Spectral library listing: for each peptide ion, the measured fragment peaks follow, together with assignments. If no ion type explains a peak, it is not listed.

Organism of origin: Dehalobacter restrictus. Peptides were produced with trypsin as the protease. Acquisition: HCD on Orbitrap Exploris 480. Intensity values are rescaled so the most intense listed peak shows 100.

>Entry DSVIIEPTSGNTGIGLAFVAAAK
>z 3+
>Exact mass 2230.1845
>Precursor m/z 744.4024
      m/e   rel_int Annotation
   120.08        50 immonium F
   129.10        21    y1-H2O
   130.09         9    y1-NH3
   143.12        18 internal-GI-CO
   147.11        23        y1
   171.11        16 internal-GI
   185.16        12 internal-VI-CO
   199.11        13 internal-PT
   199.18        14 internal-II-CO
   200.14        29    y2-H2O
   201.12        29    y2-NH3
   203.07        13        b2
   213.16        10 internal-VI
   215.14        11 internal-IE-CO
   218.15        14        y2
   227.18        15 internal-II
   228.13        19 internal-GIG
   242.15         8 internal-GLA
   243.13        10 internal-IE
   284.12        89    b3-H2O
   289.19        14        y3
   302.13        72        b3
   360.22        25        y4
   397.21         8    b4-H2O
   415.22        57        b4
   457.20        10 internal-PTSGN
   459.29        17        y5
   528.30        13        b5
   558.25         8 internal-PTSGNT
   606.36        28        y6
   677.40        45        y7
   778.93        15 y17-H2O 2+
   787.93        33    y17 2+
   790.48        14        y8
   847.50       100        y9
   960.59        11       y10
  1017.61        31       y11
  1118.66        12       y12
Estimated probability: 0.99

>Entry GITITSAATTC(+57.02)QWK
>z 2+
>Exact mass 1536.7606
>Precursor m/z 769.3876
      m/e   rel_int Annotation
   129.10         6    y1-H2O
   130.09         6    y1-NH3
   143.12        45        a2
   147.11        12        y1
   171.11        32        b2
   187.14        45 internal-IT-CO
   197.13         6 internal-IT-H2O
   215.14        26 internal-IT
   254.15        65    b3-H2O
   272.16        68        b3
   289.10         7 internal-C(+57.02)Q
   298.18         7 internal-TIT-H2O
   316.19        12 internal-TIT
   333.19        14        y2
   357.25         5        a4
   367.23        19    b4-H2O
   373.21         7 internal-ITSA
   385.24         5        b4
   390.14         5 internal-TC(+57.02)Q
   443.24         8    y3-H2O
   444.22         8    y3-NH3
   461.25        11        y3
   468.28         6    b5-H2O
   486.29         7        b5
   491.19         5 internal-TTC(+57.02)Q
   621.28        25        y4
   722.33        26        y5
   823.38        43        y6
   876.40         5    y7-H2O
   894.41        59        y7
   965.45        41        y8
  1034.47         7    y9-H2O
  1052.48        71        y9
  1135.52        10   y10-H2O
  1153.53       100       y10
  1266.62        13       y11
  1367.66         8       y12
Estimated probability: 0.99

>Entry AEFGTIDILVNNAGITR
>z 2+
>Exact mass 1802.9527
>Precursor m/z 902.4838
      m/e   rel_int Annotation
   120.08        22 immonium F
   159.08         3 internal-GT
   173.09        11        a2
   175.12         8        y1
   201.09        27        b2
   205.10         4 internal-FG
   229.12         4 internal-ID
   276.17         9        y2
   288.13        15 internal-FGT-H2O
   306.14        10 internal-FGT
   330.17         3 internal-TID
   342.20         3 internal-IDI
   348.16         7        b3
   387.19         7 internal-GTID
   405.18         5        b4
   446.27        12        y4
   478.23         4        a5
   488.21        20    b5-H2O
   506.22         8        b5
   517.31         9        y5
   601.29         9    b6-H2O
   631.35        13        y6
   716.32         7    b7-H2O
   728.37         4    y7-NH3
   734.34         7        b7
   745.39        56        y7
   827.44         3    y8-NH3
   829.41         6    b8-H2O
   844.46        70        y8
   847.42         4        b8
   940.52         4    y9-NH3
   957.55        92        y9
  1070.63        39       y10
  1168.63         6   y11-NH3
  1185.66       100       y11
  1298.74        37       y12
  1399.79        12       y13
  1456.81        16       y14
  1603.88         4       y15
Estimated probability: 0.99

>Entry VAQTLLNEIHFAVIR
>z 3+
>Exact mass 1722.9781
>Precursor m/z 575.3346
      m/e   rel_int Annotation
   110.07        21 immonium H
   120.08        23 immonium F
   143.12        53        a2
   171.11        33        b2
   175.12        22        y1
   187.14        24 internal-TL-CO
   199.18        13 internal-LL-CO
   200.10        22 internal-AQ
   212.10        13 internal-QT-H2O
   215.14        23 internal-TL
   227.18         8 internal-LL
   228.13        13 internal-LN
   230.11        10 internal-QT
   244.09        10 internal-NE
   283.14        10 internal-AQT-H2O
   288.20         9        y2
   299.17        12        b3
   301.15        10 internal-AQT
   357.18        22 internal-LNE
   371.72        21     y6 2+
   387.27         8        y3
   428.26        11     y7 2+
   458.31        31        y4
   470.26         6 internal-LLNE
   483.78         8 y8-H2O 2+
   492.79         6     y8 2+
   541.29         8 y9-NH3 2+
   549.81        39     y9 2+
   597.84         7 y10-NH3 2+
   605.38        64        y5
   662.89        20    y11 2+
   704.91         5 y12-NH3 2+
   713.41        16    y12 2+
   713.92        16 y12 2+ isotope
   742.44       100        y6
   768.44         6 y13-H2O 2+
   768.94        14 y13-NH3 2+
   855.52        40        y7
   984.56        25        y8
  1098.61        60        y9
  1211.69        29       y10
  1324.77         7       y11
Estimated probability: 0.99

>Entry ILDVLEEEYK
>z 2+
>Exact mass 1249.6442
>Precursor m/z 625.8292
      m/e   rel_int Annotation
   129.10        65    y1-H2O
   130.09        16    y1-NH3
   136.08        89 immonium Y
   147.11        27        y1
   199.18       100        a2
   227.18        36        b2
   310.18        22        y2
   328.19        14 internal-LDV
   342.20        33        b3
   439.22        11        y3
   568.26        22        y4
   697.30        26        y5
   810.39        40        y6
   909.46        23        y7
  1024.48        83        y8
  1137.57        24        y9
Estimated probability: 0.99

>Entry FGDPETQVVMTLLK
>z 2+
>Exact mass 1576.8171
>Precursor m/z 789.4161
      m/e   rel_int Annotation
   120.08       100 immonium F
   129.10        12    y1-H2O
   130.09        10    y1-NH3
   147.11        25        y1
   177.10         8        a2
   185.09         8 internal-DP-CO
   199.11        30 internal-PE-CO
   205.10        20        b2
   213.09         9 internal-DP
   227.10        53 internal-PE
   230.11         8 internal-TQ
   260.20        23        y2
   310.14         9 internal-PET-H2O
   320.12        43        b3
   324.12         3 internal-DPE-H2O
   328.15        18 internal-PET
   329.18         7 internal-TQV
   342.13         8 internal-DPE
   373.28        12        y3
   417.18         5        b4
   428.25         5 internal-TQVV
   443.17         3 internal-DPET
   456.21        16 internal-PETQ
   474.33        24        y4
   528.21         4    b5-H2O
   546.22         9        b5
   555.28        17 internal-PETQV
   605.37        34        y5
   620.85        32 y11-H2O 2+
   629.26         3    b6-H2O
   629.86        52    y11 2+
   647.27         6        b6
   654.35        13 internal-PETQVV
   704.44        48        y6
   775.32         5        b7
   803.51        47        y7
   874.39         6        b8
   914.54        11    y8-NH3
   931.56        34        y8
  1014.60         4    y9-H2O
  1032.61        71        y9
  1143.64         6   y10-H2O
  1161.65        26       y10
  1258.71        33       y11
  1430.76         6       y13
Estimated probability: 0.99